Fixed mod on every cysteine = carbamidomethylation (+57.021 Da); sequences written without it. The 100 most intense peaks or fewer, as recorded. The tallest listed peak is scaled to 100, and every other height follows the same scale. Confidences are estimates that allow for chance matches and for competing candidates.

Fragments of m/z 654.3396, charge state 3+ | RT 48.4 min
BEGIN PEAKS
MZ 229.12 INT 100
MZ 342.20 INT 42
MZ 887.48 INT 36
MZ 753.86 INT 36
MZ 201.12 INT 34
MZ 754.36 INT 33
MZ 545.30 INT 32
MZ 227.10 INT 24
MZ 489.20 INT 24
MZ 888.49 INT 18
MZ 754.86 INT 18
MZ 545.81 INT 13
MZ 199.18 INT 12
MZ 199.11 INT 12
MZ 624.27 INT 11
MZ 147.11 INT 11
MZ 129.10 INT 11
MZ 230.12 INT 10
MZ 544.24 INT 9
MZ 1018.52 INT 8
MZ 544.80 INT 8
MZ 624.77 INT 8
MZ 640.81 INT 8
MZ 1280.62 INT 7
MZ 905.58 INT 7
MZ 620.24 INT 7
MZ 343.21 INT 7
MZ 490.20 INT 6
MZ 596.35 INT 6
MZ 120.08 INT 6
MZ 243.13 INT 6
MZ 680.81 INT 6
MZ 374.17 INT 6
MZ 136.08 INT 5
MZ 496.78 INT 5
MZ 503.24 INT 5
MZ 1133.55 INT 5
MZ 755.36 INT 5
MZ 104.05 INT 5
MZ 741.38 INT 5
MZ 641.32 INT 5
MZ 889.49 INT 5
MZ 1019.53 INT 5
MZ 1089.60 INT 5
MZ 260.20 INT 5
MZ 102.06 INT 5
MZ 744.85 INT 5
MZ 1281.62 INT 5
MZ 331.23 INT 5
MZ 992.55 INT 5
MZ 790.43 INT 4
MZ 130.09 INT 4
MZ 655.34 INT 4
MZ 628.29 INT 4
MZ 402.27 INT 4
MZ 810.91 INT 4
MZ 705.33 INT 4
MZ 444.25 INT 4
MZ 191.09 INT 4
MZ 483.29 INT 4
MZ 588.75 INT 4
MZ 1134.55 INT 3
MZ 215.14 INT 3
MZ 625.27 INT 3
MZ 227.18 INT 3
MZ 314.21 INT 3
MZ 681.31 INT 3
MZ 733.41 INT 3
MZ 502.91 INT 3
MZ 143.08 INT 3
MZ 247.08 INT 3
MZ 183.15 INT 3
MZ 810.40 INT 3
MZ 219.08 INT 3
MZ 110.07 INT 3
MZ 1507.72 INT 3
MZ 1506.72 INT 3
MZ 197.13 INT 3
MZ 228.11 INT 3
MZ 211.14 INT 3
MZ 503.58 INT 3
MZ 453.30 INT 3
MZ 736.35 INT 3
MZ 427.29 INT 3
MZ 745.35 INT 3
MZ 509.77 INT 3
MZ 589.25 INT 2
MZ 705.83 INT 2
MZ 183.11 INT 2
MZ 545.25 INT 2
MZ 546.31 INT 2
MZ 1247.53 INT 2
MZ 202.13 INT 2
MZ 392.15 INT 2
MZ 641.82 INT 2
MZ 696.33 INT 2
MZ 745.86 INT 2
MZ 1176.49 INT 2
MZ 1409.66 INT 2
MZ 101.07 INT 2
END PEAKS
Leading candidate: VEIIPEFDMPGHGHAAIK
Confidence: 99%
Modifications: none
Precursor mass error: +4.7 ppm
Explained intensity: 78%
Bond coverage: 15 of 17
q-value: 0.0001
Protein match: beta-N-acetylhexosaminidase (LOC116300351, A0A6P8IF06)
Measured neutral mass: 1959.997 Da
Annotation:
m/z 102.06: E immonium
m/z 104.05: M immonium
m/z 110.07: H immonium
m/z 120.08: F immonium
m/z 129.10: y1-H2O
m/z 130.09: y1-NH3
m/z 143.08: int AA
m/z 147.11: y1
m/z 183.15: int IP-CO
m/z 199.11: int PE-CO
m/z 199.18: int II-CO
m/z 201.12: a2
m/z 202.13: a2 13C
m/z 211.14: int IP
m/z 215.14: int EI-CO
m/z 219.08: int DM-CO
m/z 227.10: int PE
m/z 227.18: int II
m/z 228.11: int PE 13C
m/z 229.12: b2
m/z 230.12: b2 13C
m/z 243.13: int EI
m/z 247.08: int DM
m/z 260.20: y2
m/z 314.21: a3
m/z 331.23: y3
m/z 342.20: b3
m/z 343.21: b3 13C
m/z 374.17: int PEF
m/z 392.15: int EFD
m/z 402.27: y4
m/z 444.25: y9 2+
m/z 489.20: int PEFD
m/z 490.20: int PEFD 13C
m/z 509.77: y10 2+
m/z 596.35: y6
m/z 620.24: int PEFDM
m/z 640.81: y12 2+
m/z 641.32: y12 2+ 13C
m/z 641.82: y12 2+ 13C2
m/z 696.33: y13-H2O 2+
m/z 705.33: y13 2+
m/z 705.83: y13 2+ 13C
m/z 733.41: y7
m/z 744.85: y14-H2O 2+
m/z 745.35: y14-H2O 2+ 13C
m/z 745.86: y14-H2O 2+ 13C2
m/z 753.86: y14 2+
m/z 754.36: y14 2+ 13C
m/z 754.86: y14 2+ 13C2
m/z 755.36: y14 2+ 13C3
m/z 790.43: y8
m/z 810.40: y15 2+
m/z 810.91: y15 2+ 13C
m/z 887.48: y9
m/z 888.49: y9 13C
m/z 889.49: y9 13C2
m/z 1018.52: y10
m/z 1019.53: y10 13C
m/z 1133.55: y11
m/z 1134.55: y11 13C
m/z 1280.62: y12
m/z 1281.62: y12 13C
m/z 1409.66: y13
m/z 1506.72: y14
m/z 1507.72: y14 13C

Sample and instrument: The sample material stems from Actinia fragacea. Conditions of this sample: extract: SDT buffer protein extract, trypsin digest. The enzyme used for digestion was trypsin. The peptide ions were fragmented by HCD; the mass spectrometer was Q Exactive HF.